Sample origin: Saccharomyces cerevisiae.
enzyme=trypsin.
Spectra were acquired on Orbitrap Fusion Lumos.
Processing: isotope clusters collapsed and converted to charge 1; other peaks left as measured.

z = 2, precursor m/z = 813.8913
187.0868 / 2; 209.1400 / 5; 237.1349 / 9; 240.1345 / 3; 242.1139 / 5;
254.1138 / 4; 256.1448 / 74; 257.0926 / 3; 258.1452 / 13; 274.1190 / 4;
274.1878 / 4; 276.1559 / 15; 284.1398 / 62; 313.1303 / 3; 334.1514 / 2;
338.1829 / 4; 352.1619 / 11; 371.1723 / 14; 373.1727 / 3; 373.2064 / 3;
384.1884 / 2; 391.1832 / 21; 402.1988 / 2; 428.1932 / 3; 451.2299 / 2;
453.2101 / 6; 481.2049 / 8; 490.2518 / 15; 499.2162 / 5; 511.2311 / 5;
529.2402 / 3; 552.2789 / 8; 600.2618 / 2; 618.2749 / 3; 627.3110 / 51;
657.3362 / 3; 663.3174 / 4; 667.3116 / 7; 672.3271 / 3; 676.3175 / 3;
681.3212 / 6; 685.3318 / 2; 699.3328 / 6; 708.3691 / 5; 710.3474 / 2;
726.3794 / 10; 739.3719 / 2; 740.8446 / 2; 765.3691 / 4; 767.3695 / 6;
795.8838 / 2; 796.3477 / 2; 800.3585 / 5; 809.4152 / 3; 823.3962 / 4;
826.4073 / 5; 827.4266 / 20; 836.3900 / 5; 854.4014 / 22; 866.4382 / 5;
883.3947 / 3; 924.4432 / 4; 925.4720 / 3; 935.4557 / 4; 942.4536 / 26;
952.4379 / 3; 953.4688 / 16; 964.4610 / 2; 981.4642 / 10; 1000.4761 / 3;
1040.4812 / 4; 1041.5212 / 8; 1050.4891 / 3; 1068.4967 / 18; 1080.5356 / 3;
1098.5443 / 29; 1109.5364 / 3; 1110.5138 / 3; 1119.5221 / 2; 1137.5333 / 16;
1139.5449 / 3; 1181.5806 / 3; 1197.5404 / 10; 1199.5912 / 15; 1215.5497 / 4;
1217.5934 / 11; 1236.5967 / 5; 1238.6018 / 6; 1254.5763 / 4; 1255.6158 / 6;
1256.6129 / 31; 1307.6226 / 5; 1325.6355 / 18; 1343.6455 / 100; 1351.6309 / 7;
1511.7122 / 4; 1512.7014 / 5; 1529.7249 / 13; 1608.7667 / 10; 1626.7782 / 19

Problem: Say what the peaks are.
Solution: internal VH-CO = 209.14 | internal VH = 237.13 | a2 = 256.14 | y2-H2O = 258.15 | internal WS = 274.12 | y2 = 276.16 | b2 = 284.14 | internal TVH = 338.18 | internal HVD = 352.16 | b3 = 371.17 | y3-H2O = 373.17 | y3 = 391.18 | b4 = 428.19 | internal VHVD = 451.23 | internal DTVH = 453.21 | internal HVDE = 481.20 | y4 = 490.25 | b5-H2O = 511.23 | b5 = 529.24 | y5 = 627.31 | a7 = 657.34 | y13-H2O^2 = 663.32 | y13^2 = 672.33 | b13^2 = 676.32 | b7 = 685.33 | y6-H2O = 708.37 | y6 = 726.38 | b14^2 = 740.84 | y14^2 = 765.37 | b8 = 800.36 | y7-H2O = 809.42 | y7 = 827.43 | b9-H2O = 883.39 | y8-H2O = 924.44 | y8 = 942.45 | b10 = 1000.48 | y9 = 1041.52 | y10-H2O = 1080.54 | y10 = 1098.54 | a11 = 1109.54 | b11-H2O = 1119.52 | b11 = 1137.53 | y11-H2O = 1181.58 | y11 = 1199.59 | b12 = 1236.60 | y12-H2O = 1238.60 | y12 = 1256.61 | y13-H2O = 1325.64 | y13 = 1343.65 | b13 = 1351.63 | y14-H2O = 1511.71 | y14-NH3 = 1512.70 | y14 = 1529.72 | prec = 1626.78

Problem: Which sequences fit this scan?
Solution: PWSGTGVDTVHVDEK, 99%

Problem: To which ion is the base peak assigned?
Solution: The identity of the m/z 1343.6455 peak is y13: the last 13 residues (SGTGVDTVHVDEK), charge 1+.